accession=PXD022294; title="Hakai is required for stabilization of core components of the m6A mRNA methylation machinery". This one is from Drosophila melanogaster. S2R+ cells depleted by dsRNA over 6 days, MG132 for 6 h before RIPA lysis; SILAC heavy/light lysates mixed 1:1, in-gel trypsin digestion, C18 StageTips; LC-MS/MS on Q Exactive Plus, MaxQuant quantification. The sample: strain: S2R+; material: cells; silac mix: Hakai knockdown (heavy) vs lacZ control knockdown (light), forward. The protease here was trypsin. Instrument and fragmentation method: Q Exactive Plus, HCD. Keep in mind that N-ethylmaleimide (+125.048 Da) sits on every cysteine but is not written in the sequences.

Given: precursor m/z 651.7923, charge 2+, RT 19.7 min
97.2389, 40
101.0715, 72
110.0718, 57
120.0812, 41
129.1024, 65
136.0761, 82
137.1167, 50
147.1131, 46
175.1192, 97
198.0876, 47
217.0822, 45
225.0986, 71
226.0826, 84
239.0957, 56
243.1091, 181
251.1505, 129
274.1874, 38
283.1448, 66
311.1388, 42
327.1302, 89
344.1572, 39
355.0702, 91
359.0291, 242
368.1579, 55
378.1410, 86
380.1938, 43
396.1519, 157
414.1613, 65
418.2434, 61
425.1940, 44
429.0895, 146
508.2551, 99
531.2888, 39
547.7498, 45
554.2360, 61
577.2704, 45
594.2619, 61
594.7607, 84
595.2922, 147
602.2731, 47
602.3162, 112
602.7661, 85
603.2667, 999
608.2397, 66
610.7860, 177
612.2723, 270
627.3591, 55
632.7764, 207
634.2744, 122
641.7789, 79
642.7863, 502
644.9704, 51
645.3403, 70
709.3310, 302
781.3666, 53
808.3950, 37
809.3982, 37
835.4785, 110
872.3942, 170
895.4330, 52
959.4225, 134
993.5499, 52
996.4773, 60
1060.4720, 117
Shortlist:
1) QNTSYNSSM(ox)VR, 0.99
Modified residues: oxidation on M9
Molecular formula: C51H83N17O21S
Monoisotopic mass: 1301.5670 Da
Mass error: +2.3 ppm
Matched intensity: 36%
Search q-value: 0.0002
Order taken from the database: Q1-N2, S8-M9
Marked peaks: a1 (101.07); imm(Y) (136.08); y1 (175.12); b2-H2O (225.10); b2-NH3 (226.08); b2 (243.11); y2 (274.19); b3-NH3 (327.13); b3 (344.16); b4-NH3 (414.16); y4 (508.26); y5-CH4SO (531.29); y5 (595.29); precursor-H2O++ (642.79); y6 (709.33); y7-CH4SO (808.40); y7-CH4SO iso1 (809.40); y7 (872.39); y8-CH4SO (895.43); y8 (959.42); y9-CH4SO (996.48); y9 (1060.47)